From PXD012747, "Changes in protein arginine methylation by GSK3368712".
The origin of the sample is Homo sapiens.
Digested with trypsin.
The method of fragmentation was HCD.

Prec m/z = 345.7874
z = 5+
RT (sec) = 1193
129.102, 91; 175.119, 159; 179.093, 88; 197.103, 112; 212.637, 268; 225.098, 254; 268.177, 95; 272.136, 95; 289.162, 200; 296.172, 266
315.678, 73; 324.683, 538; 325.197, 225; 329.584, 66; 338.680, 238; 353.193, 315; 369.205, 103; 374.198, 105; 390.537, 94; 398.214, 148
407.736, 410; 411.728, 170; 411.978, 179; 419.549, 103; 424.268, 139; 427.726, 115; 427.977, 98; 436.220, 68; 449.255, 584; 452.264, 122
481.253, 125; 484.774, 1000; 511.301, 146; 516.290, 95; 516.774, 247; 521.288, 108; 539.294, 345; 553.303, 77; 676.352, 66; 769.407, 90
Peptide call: QR(me2)GVSHAM(ox)GGR(me2)GGINR
Chance of being right: 0.85
Modified residues: dimethylation on R2, oxidation on M8 and dimethylation on R11
Formula: C69H121N29O21S
Precursor mass error: -0.4 ppm
Share of listed intensity explained: 58%
Bond coverage: 8 of 15
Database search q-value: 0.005
Protein: Nucleoprotein TPR (TPR, P12270)
Neutral mass: 1723.901 Da
Annotation:
175.119  y1
272.136  y2-17
289.162  y2
296.172  b2-17
338.680  b6-17^2
353.193  b3-17
374.198  b7-17^2
390.537  y11^3
407.736  y8^2
419.549  y12^3
449.255  y9-64^2
452.264  b4-17
481.253  y9^2
484.774  y10-64^2
516.290  y5
516.774  y10^2
539.294  b5-17
676.352  b6-17